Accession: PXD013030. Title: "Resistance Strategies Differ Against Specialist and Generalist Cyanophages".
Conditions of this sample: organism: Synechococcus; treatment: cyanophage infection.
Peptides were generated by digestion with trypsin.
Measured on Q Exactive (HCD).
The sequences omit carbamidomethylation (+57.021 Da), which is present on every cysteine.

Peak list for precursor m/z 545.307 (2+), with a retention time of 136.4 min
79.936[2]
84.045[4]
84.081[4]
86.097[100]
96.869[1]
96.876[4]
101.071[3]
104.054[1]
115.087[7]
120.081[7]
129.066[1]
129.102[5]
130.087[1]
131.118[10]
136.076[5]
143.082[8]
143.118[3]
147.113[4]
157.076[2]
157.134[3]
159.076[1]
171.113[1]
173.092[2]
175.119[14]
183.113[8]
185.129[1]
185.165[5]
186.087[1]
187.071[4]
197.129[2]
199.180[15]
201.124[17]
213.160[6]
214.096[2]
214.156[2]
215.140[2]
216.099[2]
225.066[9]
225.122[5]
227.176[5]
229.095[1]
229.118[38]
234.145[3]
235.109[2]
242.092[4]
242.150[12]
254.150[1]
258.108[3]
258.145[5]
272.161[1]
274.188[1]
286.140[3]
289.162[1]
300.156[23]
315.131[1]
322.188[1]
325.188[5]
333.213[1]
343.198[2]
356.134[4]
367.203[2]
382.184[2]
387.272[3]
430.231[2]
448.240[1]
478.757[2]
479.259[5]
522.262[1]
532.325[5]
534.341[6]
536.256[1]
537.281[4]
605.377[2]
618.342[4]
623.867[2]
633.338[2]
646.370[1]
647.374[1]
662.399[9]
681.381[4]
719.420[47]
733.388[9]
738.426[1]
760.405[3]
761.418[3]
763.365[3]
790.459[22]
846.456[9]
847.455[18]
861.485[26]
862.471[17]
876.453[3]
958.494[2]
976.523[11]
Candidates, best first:
#1 LDAAGGAFLVR	0.99
Mods: none; Chemical formula: C49H80N14O14; Calculated monoisotopic mass: 1088.5978 Da; Explained intensity: 55%; Order not fixed by the main ion series: none
Annotation: 175.119 is y1; 274.188 is y2; 387.272 is y3; 534.341 is y4; 605.377 is y5; 662.399 is y6; 719.420 is y7; 790.459 is y8; 976.523 is y10; 229.118 is b2; 300.156 is b3; 201.124 is a2; 272.161 is a3; 101.071 is int(AG-CO); 115.087 is int(AA-CO); 129.066 is int(AG); 143.082 is int(AA); 159.076 is int(DA-CO); 185.165 is int(LV-CO); 186.087 is int(AGG); 187.071 is int(DA); 213.160 is int(LV); 258.108 is int(DAA); 315.131 is int(DAAG); 86.097 is imm(L/I); 120.081 is imm(F)